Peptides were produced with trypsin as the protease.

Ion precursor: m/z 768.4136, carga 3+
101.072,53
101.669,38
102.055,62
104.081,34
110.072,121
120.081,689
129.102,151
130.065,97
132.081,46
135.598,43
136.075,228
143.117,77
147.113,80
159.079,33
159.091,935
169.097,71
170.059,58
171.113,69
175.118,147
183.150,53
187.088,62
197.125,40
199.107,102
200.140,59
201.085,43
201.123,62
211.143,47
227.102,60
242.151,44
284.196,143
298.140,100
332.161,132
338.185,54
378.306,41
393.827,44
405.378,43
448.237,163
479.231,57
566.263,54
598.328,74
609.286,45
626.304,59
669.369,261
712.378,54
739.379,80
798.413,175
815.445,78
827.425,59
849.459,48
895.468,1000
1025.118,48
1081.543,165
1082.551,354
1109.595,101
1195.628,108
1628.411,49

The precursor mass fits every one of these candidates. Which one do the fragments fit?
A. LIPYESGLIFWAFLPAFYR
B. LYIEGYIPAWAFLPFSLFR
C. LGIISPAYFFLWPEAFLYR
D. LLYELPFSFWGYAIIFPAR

Select C (LGIISPAYFFLWPEAFLYR).

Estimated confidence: very high, 99%
Annotation:
m/z 175.118: y1
m/z 338.185: y2
m/z 598.328: y4
m/z 669.369: y5
m/z 798.413: y6
m/z 895.468: y7
m/z 448.237: y7^2
m/z 1081.543: y8
m/z 171.113: b2
m/z 284.196: b3
m/z 1109.595: b10
m/z 143.117: a2
m/z 169.097: PA internal
m/z 199.107: PE-CO internal
m/z 201.085: EA internal
m/z 201.123: IS internal
m/z 227.102: PE internal
m/z 298.140: PEA internal
m/z 332.161: PAY internal
m/z 479.231: PAYF internal
m/z 739.379: PAYFFL internal
m/z 102.055: E immonium
m/z 120.081: F immonium
m/z 136.075: Y immonium
m/z 159.091: W immonium